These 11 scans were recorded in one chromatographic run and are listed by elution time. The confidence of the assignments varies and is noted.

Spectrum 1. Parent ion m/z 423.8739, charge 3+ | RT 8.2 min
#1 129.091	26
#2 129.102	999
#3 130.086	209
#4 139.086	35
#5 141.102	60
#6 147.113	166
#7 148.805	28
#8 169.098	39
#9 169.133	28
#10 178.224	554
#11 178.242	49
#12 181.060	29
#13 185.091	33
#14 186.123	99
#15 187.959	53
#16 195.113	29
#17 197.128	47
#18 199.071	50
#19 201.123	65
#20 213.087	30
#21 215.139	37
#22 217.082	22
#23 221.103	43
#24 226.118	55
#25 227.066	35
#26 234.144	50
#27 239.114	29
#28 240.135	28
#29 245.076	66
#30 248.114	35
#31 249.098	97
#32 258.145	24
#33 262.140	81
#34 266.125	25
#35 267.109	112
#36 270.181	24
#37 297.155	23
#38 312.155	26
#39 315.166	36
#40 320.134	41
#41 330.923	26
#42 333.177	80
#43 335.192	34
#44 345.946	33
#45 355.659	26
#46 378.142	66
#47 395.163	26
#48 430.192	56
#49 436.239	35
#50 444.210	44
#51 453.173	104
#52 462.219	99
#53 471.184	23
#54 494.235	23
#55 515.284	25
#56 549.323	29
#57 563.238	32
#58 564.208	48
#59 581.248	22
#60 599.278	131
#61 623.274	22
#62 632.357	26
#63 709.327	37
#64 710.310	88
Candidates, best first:
* GKEDIQHEADK 0.99
PTMs: none; Cleavage: one end was not made by the enzyme
Peak labels:
147.113  y1
262.140  y2
333.177  y3
462.219  y4
599.278  y5
186.123  b2
315.166  b3
430.192  b4
129.102  y1-18
130.086  y1-17
444.210  y4-18
709.327  y6-18
710.310  y6-17
355.659  y6-17^2
169.098  b2-17
297.155  b3-18
453.173  internal HEAD
494.235  internal DIQH

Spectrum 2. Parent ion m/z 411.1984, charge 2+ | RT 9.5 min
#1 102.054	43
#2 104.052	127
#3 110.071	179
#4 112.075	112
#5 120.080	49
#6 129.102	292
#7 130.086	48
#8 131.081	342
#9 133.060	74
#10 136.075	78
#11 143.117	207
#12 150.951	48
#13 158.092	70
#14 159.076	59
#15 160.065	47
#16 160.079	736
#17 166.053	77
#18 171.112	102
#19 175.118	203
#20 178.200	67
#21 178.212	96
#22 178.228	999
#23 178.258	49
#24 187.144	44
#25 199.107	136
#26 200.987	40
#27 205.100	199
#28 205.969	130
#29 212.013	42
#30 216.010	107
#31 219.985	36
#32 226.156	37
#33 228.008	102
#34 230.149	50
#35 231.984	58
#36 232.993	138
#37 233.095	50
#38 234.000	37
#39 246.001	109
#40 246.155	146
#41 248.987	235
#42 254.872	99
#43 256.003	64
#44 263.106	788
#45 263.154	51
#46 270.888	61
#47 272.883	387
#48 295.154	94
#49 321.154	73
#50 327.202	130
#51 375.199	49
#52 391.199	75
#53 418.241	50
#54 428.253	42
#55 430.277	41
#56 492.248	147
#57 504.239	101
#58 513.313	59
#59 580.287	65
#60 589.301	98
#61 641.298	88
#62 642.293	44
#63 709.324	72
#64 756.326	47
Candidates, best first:
* MTPTKPM(ox) 0.99
PTMs: oxidation on M7; Cleavage: one end was not made by the enzyme
Peak labels:
166.053  y1
263.106  y2
391.199  y3
492.248  y4
589.301  y5
295.154  y5^2
233.095  b2
102.054  y1-64
199.107  y2-64
327.202  y3-64
428.253  y4-64
263.154  y5-64^2
205.100  a2
104.052  imm. M

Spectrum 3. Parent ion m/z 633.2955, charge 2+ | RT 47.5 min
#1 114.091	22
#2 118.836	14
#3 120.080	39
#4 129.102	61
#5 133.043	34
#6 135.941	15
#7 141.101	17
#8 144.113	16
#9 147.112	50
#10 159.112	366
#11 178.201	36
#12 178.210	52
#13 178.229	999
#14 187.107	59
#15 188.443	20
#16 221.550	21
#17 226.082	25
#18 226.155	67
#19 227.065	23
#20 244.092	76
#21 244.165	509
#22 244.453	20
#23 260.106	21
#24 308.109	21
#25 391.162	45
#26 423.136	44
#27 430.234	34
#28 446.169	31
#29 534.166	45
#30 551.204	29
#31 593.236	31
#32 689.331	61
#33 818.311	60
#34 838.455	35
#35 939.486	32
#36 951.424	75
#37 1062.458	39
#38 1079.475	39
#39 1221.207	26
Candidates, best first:
* SVQDFC(cam)VADPK 0.99
PTMs: carbamidomethylation on C6; Cleavage: one end was not made by the enzyme
Peak labels:
147.112  y1
244.165  y2
430.234  y4
689.331  y6
951.424  y8
1079.475  y9
187.107  b2
129.102  y1-18
226.155  y2-18
1062.458  y9-17
159.112  a2
391.162  internal QDF
423.136  internal DFC(cam)
446.169  internal C(cam)VAD
120.080  imm. F
133.043  imm. C(cam)

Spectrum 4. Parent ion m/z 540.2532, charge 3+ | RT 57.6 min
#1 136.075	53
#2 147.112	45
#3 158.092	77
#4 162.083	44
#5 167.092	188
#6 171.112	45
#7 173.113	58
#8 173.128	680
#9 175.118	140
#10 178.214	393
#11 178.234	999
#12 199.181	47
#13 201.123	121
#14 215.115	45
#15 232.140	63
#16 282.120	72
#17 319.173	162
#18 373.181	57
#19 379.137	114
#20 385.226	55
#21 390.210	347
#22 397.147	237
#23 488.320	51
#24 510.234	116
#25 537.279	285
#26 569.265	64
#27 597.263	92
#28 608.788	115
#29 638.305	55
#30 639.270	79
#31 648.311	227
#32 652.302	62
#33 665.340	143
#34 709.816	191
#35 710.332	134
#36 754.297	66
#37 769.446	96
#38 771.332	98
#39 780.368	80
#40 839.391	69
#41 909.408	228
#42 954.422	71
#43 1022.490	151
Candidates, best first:
* SLDSH(cam)IEDQFASGR 0.90
PTMs: carbamidomethylation on H5
Peak labels:
175.118  y1
232.140  y2
319.173  y3
390.210  y4
537.279  y5
665.340  y6
780.368  y7
909.408  y8
1022.490  y9
608.788  y10^2
652.302  y11^2
709.816  y12^2
201.123  b2
597.263  b5
839.391  b7
954.422  b8
158.092  y1-17
215.115  y2-17
373.181  y4-17
648.311  y6-17
173.128  a2
569.265  a5
282.120  internal SH(cam)
379.137  internal DSH(cam)-18
397.147  internal DSH(cam)
510.234  internal LDSH(cam)

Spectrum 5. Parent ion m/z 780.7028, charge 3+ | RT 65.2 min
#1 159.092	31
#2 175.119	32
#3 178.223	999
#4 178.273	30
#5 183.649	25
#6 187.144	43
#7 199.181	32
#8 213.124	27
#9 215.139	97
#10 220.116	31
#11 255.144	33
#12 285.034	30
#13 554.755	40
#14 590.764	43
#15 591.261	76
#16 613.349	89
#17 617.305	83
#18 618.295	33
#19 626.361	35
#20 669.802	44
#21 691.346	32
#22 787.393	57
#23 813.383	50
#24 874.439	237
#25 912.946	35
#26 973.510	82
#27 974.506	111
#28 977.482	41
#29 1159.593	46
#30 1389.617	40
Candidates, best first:
* KEEEPSLHDDWVSAVNGSSPR with an M+1 precursor 0.90
PTMs: none
Peak labels:
175.119  y1
617.305  y6
787.393  y8
874.439  y9
973.510  y10
1159.593  y11
1389.617  y13
813.383  b7
590.764  b10^2
255.144  y2-17
159.092  imm. W
591.261  b10^2 isotope
974.506  y10 isotope

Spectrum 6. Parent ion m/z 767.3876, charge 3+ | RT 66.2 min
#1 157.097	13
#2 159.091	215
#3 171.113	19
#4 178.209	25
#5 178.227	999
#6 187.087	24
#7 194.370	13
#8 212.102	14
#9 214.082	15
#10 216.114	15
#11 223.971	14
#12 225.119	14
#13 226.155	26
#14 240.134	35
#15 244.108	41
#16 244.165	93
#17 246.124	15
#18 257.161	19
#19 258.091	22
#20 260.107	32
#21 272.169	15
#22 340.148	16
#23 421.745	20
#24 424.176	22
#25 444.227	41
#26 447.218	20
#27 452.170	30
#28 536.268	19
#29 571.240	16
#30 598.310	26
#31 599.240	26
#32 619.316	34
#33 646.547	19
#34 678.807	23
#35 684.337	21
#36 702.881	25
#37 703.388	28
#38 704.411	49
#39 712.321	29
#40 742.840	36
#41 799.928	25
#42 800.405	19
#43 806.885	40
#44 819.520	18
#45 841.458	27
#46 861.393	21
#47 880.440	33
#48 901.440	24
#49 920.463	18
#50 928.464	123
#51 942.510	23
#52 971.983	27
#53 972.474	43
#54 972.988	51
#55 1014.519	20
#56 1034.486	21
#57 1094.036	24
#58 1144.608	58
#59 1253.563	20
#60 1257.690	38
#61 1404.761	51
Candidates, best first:
* LGWSPC(cam)GHFLTTTHGFQKPK with an M+1 precursor 0.99
PTMs: carbamidomethylation on C6
Peak labels:
244.165  y2
704.411  y6
841.458  y7
942.510  y8
1144.608  y10
1257.690  y11
1404.761  y12
702.881  y12^2
799.928  y14^2
928.464  y16^2
971.983  y17^2
171.113  b2
444.227  b4
226.155  y2-18
452.170  internal PC(cam)GH
599.240  internal PC(cam)GHF
712.321  internal PC(cam)GHFL
159.091  imm. W
703.388  y12^2 isotope

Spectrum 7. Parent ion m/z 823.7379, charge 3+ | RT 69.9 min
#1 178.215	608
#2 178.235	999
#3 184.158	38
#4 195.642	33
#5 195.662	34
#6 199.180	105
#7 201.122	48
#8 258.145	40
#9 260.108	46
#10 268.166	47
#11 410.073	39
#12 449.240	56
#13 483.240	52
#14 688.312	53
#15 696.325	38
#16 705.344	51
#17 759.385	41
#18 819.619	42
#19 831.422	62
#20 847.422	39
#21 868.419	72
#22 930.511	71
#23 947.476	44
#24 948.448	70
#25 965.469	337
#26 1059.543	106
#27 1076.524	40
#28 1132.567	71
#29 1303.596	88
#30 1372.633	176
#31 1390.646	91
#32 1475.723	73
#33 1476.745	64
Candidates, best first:
* EVTRPFTVEEDSIPYQQGASSK with an M+1 precursor 0.90
PTMs: none
Peak labels:
449.240  y5
705.344  y7
868.419  y8
965.469  y9
483.240  y9^2
831.422  b7
930.511  b8
1059.543  b9
1303.596  b11
1390.646  b12
947.476  y9-18
948.448  y9-17
696.325  y13-18^2
1372.633  b12-18
201.122  a2

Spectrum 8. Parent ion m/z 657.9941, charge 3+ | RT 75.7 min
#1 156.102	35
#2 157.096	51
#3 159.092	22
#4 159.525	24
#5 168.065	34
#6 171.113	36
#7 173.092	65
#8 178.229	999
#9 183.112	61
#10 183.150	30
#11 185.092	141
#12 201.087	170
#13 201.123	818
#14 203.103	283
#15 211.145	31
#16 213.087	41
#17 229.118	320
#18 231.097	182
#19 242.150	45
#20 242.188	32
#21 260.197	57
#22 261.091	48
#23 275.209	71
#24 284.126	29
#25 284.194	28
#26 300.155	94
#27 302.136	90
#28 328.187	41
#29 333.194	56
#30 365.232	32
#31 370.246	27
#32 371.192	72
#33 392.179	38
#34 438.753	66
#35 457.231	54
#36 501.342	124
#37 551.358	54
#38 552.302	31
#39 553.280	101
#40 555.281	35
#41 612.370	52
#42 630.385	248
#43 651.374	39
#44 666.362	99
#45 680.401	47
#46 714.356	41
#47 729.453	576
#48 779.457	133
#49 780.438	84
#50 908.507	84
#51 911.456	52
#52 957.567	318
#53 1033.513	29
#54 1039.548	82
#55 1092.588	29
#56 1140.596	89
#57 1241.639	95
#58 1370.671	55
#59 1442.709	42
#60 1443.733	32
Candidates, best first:
* TEAEVAETTMEVEYLKK with an M+1 precursor 0.99
PTMs: none
Peak labels:
275.209  y2
551.358  y4
680.401  y5
779.457  y6
908.507  y7
1039.548  y8
1140.596  y9
1241.639  y10
1370.671  y11
231.097  b2
302.136  b3
213.087  b2-18
284.126  b3-18
203.103  a2

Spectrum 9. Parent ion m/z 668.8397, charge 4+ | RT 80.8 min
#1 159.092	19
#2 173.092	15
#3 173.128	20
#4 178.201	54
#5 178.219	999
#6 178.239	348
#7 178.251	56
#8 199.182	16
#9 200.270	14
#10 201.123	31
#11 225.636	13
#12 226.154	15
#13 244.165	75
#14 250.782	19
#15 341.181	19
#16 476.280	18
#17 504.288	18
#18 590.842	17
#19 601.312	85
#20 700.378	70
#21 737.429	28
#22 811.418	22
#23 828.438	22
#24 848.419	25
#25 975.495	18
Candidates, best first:
* LSTALHTFDSHKEEVFQVGWNPK with an M+2 precursor 0.90
PTMs: none
Peak labels:
244.165  y2
601.312  y5
700.378  y6
828.438  y7
975.495  y8
201.123  b2
848.419  b15^2
226.154  y2-18
341.181  y3-17
811.418  y7-17
173.128  a2
159.092  imm. W

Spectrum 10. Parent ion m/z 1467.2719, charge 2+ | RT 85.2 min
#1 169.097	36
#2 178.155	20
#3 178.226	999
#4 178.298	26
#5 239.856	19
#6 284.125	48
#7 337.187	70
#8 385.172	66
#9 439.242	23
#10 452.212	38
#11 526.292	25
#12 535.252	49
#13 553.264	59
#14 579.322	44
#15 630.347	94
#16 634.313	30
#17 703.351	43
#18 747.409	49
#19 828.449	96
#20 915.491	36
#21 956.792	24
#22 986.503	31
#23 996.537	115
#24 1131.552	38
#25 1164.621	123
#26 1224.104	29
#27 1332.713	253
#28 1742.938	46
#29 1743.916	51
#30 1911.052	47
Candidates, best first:
* VTTPAPADTPAPAPAEIPAPAPAPTPADVTK with an M+1 precursor 0.60
Peak labels:
630.347  y6
828.449  y8
996.537  y10
1164.621  y12
1332.713  y14
1742.938  y18
284.125  internal PAD
337.187  internal PAPA
385.172  internal PADT
452.212  internal PAPAD
553.264  internal PAPADT

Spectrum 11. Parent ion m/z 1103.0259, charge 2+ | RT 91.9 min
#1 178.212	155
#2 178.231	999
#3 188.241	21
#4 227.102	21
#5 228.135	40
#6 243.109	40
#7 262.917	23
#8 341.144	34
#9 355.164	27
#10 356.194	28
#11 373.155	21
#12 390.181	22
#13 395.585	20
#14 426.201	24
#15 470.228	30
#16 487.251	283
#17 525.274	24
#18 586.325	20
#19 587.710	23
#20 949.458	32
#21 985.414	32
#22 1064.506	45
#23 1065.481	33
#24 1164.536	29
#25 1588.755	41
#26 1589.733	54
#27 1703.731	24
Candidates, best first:
* INQFNPEQAVDFDTVPNEK 0.90
PTMs: none; Cleavage: one end was not made by the enzyme
Peak labels:
487.251  y4
586.325  y5
949.458  y8
1064.506  y9
1588.755  y14
228.135  b2
356.194  b3
470.228  y4-17
355.164  internal PEQ
390.181  internal NQF
426.201  internal PEQA

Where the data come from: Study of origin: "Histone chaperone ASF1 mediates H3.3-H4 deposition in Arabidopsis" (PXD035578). Origin (species): Arabidopsis thaliana. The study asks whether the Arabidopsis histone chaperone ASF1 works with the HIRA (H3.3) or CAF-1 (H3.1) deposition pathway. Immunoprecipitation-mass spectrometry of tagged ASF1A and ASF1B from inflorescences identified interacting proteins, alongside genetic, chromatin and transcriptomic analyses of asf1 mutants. The sample: strain: Col-0; method: IP-MS, 140 min gradient, Orbitrap. The digest was prepared with trypsin. How were the ions fragmented? By HCD.